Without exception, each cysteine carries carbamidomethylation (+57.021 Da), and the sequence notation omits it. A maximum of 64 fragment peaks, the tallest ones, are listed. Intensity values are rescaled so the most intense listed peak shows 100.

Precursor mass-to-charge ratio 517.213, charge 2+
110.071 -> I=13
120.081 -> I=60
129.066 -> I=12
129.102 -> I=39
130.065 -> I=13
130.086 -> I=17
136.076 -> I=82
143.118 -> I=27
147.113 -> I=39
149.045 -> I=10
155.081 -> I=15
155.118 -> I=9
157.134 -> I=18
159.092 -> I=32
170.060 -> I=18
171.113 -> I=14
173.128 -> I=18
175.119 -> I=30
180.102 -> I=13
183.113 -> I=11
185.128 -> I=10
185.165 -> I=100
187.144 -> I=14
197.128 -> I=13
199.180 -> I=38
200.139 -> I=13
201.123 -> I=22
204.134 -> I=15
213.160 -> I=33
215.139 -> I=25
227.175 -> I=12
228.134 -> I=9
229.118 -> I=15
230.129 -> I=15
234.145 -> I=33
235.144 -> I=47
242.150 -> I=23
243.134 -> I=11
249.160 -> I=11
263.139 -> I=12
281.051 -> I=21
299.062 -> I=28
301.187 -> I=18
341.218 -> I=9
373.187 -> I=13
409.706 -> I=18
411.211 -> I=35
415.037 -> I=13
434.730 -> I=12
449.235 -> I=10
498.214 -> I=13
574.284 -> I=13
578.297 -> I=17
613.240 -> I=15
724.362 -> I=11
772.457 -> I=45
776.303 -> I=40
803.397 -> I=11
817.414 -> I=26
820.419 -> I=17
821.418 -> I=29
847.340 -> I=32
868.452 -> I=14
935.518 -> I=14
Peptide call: WAYDCYR (firm, 98%)
Calculated monoisotopic mass: 1032.4124 Da; Matched intensity: 18%; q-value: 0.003; Order not fixed by the main ion series: C5-Y6
Assigned peaks: [(175.119, "y1"), (498.214, "y3"), (613.240, "y4"), (776.303, "y5"), (847.340, "y6"), (230.129, "a2"), (136.076, "immonium Y"), (159.092, "immonium W")]

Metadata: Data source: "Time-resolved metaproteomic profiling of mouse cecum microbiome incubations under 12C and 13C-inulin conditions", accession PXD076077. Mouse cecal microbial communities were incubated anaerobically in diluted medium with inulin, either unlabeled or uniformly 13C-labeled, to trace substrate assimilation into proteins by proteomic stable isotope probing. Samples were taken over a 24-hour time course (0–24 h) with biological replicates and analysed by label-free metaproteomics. The peptides come from proteins digested with trypsin. MS instrument: Orbitrap Fusion | fragmentation: HCD.